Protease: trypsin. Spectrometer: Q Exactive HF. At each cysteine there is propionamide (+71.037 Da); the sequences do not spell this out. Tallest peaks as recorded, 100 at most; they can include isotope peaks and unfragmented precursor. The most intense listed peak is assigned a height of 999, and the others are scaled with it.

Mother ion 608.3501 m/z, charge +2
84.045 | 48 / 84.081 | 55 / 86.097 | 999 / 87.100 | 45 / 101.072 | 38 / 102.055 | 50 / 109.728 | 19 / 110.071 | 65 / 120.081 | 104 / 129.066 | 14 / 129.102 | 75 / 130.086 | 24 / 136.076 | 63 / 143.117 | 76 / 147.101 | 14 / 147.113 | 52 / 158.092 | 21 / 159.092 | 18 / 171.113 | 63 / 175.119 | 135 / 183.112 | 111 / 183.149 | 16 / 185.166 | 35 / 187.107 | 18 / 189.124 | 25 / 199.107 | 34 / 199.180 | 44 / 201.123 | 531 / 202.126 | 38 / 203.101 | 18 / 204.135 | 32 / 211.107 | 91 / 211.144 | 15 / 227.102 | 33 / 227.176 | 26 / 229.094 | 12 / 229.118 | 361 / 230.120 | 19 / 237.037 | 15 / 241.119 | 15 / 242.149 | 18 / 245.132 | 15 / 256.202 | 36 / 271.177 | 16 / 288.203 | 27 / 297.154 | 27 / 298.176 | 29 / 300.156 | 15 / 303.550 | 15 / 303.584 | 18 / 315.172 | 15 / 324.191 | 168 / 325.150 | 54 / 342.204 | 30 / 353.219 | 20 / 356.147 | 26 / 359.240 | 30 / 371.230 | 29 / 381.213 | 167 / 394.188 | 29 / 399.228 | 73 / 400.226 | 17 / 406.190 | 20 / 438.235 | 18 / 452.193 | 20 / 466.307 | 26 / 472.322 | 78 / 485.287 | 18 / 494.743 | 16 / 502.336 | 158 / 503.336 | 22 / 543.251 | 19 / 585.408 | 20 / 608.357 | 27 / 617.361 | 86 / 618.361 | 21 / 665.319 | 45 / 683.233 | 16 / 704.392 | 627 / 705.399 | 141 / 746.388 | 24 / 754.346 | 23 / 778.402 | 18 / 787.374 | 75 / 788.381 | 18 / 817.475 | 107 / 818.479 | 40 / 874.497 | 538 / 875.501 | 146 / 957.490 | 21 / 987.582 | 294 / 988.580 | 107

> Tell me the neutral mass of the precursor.
The calculation (m/z − 1.00728) × 2 returns 1214.686 Da.

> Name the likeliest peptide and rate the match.
EVLGISDTLIR (0.99)

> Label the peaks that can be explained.
Imm-L/I (86.097), y6 (704.392), y8 (874.497), a2 (201.123), b2 (229.118), y9 (987.582), b3-H2O (324.191), b4-H2O (381.213), y4 (502.336), y8 M+1 (875.501), y6 M+1 (705.399), y1 (175.119), y9 M+1 (988.580), y7 (817.475), b2-H2O (211.107), y5 (617.361), internal-LG-CO (143.117), b4 (399.228), internal-LG (171.113), a1 (102.055), Imm-E-H2O (84.045), Imm-L/I M+1 (87.100), internal-LI-CO (199.180), y7 M+1 (818.479), a2 M+1 (202.126), b3 (342.204), a4 (371.230), y2 (288.203), internal-LI (227.176), y4 M+1 (503.336), y1-NH3 (158.092), y5 M+1 (618.361), b2 M+1 (230.120), y9-H2O^2 (485.287), y2-NH3 (271.177)